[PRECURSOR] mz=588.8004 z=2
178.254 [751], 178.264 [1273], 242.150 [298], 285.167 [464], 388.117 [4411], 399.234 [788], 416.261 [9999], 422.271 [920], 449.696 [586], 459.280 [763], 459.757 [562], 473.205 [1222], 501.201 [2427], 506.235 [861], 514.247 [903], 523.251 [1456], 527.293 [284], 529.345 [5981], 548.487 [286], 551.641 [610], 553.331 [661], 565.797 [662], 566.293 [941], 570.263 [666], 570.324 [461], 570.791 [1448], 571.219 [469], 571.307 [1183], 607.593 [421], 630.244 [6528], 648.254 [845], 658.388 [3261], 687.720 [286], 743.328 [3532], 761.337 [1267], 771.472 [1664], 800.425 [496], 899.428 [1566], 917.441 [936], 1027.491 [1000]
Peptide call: EEM[+15.9949]LEIRQL (99%)
Mods: oxidation on M3 | Calculated monoisotopic mass: 1175.5856 Da | Precursor mass error: +0.5 ppm | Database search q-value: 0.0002 | Measured neutral mass: 1175.586 Da
Matched peaks: 416.261 = y3, 630.244 = b5-H2O, 529.345 = y4, 388.117 = b3-H2O, 743.328 = b6-H2O, 658.388 = y5, 501.201 = b4-H2O, 771.472 = y6, 899.428 = b7-H2O, 523.251 = b8²⁺, 761.337 = b6, 1027.491 = b8-H2O, 917.441 = b7, 514.247 = b8-H2O²⁺, 648.254 = b5, 399.234 = y3-NH3, 459.757 = y7²⁺, 285.167 = internal-RQ, 242.150 = y2-H2O, 527.293 = internal-EIRQ

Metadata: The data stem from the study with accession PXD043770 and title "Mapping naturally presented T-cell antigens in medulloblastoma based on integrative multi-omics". Species of origin: Homo sapiens. Conditions of this sample: material: brain tumor tissue; clinical group: medulloblastoma; extract: HLA class I immunoprecipitation (W6/32). Measurement was carried out with no protease digestion. Precursors were fragmented using CID; instrument: Orbitrap Fusion Lumos.